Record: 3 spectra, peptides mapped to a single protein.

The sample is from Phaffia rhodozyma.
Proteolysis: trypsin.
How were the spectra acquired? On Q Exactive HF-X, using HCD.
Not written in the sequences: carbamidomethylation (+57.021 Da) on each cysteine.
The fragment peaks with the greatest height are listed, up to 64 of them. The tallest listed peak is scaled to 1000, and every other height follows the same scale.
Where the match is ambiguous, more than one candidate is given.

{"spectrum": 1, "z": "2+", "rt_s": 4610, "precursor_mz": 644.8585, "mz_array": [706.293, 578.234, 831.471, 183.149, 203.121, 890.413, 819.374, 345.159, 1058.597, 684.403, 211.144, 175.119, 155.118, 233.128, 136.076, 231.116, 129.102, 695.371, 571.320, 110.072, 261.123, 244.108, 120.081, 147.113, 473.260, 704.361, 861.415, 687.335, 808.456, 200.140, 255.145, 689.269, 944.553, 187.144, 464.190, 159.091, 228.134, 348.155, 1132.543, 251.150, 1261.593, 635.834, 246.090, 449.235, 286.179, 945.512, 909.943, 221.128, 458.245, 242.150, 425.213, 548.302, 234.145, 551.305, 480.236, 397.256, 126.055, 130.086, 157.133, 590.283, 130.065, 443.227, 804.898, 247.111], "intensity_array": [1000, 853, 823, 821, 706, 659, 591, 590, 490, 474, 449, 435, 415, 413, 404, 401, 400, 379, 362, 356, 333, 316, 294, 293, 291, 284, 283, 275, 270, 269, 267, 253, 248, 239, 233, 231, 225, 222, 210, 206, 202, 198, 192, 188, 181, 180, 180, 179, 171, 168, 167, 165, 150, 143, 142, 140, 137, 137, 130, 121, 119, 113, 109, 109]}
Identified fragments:
  147.113 y(1)
  397.256 y(3)
  571.320 y(5)
  684.403 y(6)
  831.471 y(7)
  944.553 y(8)
  1058.597 y(9)
  231.116 b(2)
  345.159 b(3)
  458.245 b(4)
  129.102 y(1)-18
  130.086 y(1)-17
  203.121 a(2)
  425.213 LSSH internal
  110.072 immonium H
  120.081 immonium F
Potential peptides: {"VMNLFLSSHIK": 0.99}
Probable second peptide in the scan: WGVHLFVGGTSK/2 at m/z 644.35, with y(2) 234.145, b(2) 244.108, y(5) 449.235, b(4) 480.236, y(6) 548.302, y(7) 695.371, y(8) 808.456, y(9) 945.512

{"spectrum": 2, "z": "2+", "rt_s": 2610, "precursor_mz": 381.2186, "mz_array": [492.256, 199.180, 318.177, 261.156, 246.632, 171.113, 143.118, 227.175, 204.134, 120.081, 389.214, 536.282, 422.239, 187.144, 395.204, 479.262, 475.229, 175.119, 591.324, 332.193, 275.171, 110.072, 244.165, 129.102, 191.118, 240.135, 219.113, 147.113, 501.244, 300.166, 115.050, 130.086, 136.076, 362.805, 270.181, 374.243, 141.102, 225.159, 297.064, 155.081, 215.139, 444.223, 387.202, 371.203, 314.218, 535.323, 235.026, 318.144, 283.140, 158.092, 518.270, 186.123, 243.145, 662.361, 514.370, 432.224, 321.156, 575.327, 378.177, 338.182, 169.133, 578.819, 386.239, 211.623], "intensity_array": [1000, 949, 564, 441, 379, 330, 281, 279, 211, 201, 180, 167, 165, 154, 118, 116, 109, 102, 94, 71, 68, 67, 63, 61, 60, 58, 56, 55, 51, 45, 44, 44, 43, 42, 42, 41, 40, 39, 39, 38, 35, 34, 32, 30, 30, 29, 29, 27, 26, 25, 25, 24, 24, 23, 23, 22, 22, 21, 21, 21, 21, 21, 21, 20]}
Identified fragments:
  175.119 y(1)
  338.182 y(2)
  395.204 y(3)
  492.256 y(4)
  246.632 y(4)^2
  591.324 y(5)
  171.113 b(2)
  270.181 b(3)
  158.092 y(1)-17
  321.156 y(2)-17
  378.177 y(3)-17
  475.229 y(4)-17
  143.118 a(2)
  318.144 PGY internal
  136.076 immonium Y
Potential peptides: {"GLVPGYR": 0.99}

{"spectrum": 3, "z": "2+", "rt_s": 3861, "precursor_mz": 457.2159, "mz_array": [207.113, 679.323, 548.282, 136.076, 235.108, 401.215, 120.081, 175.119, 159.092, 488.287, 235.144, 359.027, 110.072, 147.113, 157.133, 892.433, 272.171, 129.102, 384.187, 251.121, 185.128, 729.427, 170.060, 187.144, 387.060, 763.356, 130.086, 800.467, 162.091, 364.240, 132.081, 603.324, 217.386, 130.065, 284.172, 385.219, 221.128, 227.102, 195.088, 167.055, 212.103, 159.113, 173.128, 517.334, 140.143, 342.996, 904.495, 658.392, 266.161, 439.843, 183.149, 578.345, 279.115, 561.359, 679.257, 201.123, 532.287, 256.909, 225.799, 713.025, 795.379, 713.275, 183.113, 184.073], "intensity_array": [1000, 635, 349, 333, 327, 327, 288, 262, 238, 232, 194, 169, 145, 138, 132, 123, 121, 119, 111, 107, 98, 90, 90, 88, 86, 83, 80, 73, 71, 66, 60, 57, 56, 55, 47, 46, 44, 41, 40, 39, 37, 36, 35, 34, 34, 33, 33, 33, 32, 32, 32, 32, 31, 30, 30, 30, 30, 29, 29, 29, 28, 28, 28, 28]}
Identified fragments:
  175.119 y(1)
  401.215 y(3)
  548.282 y(4)
  679.323 y(5)
  235.108 b(2)
  384.187 y(3)-17
  207.113 a(2)
  227.102 PE internal
  251.121 FM-28 internal
  279.115 FM internal
  120.081 immonium F
Potential peptides: {"SFMFPER": 0.95}

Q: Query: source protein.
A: S-adenosylmethionine decarboxylase (A0A0F7SXR5).

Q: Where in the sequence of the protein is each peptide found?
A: SFMFPER (143-149), GLVPGYR (481-487), VMNLFLSSHIK (907-917).

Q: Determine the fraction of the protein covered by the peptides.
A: That is 25 of 1496 residues, so 2%.